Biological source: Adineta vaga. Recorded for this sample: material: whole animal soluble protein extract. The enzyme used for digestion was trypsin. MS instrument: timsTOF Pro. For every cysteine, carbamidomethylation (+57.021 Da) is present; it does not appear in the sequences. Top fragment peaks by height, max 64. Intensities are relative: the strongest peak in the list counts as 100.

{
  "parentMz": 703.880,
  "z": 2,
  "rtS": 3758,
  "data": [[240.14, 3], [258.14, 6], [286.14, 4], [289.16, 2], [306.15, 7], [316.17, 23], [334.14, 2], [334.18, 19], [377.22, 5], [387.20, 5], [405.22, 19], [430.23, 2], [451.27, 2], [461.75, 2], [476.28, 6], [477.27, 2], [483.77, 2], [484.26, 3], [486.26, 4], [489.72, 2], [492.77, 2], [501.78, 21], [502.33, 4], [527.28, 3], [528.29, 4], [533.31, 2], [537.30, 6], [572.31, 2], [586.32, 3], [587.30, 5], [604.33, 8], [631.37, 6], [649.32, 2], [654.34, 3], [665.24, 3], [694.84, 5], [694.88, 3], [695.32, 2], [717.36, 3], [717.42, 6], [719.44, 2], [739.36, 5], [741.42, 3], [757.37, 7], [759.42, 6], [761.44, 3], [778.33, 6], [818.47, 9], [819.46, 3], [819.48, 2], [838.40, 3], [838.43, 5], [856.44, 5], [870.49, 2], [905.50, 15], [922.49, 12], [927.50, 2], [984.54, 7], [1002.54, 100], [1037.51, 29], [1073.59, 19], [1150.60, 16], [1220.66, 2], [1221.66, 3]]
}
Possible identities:
* VSFAPSTLQTEVK	confident, 99%
Molecular formula: C63H103N15O21
Explained intensity: 64%
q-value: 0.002
From protein: Elongation factor 1-alpha (EDS130_LOCUS36440, A0A815L9W9)
Position in protein: 278-290
Neutral mass: 1405.745 Da
Peak identities: {"y_4": 476.28, "y_5": 604.33, "y_6": 717.42, "y_7": 818.47, "y_8": 905.50, "y_9": 1002.54, "y_9^2": 501.78, "y_10": 1073.59, "y_10^2": 537.30, "y_11": 1220.66, "y_12^2": 654.34, "b_3": 334.18, "b_4": 405.22, "y_5-H2O": 586.32, "y_5-NH3": 587.30, "y_9-H2O": 984.54, "y_9-H2O^2": 492.77, "y_10-H2O^2": 528.29, "b_3-H2O": 316.17, "b_4-H2O": 387.20, "b_5-H2O": 484.26, "precursor-H2O^2": 694.88, "internal-PST": 286.14, "internal-SFA": 306.15, "internal-STLQ": 430.23, "internal-PSTLQ": 527.28, "y_11 isotope": 1221.66}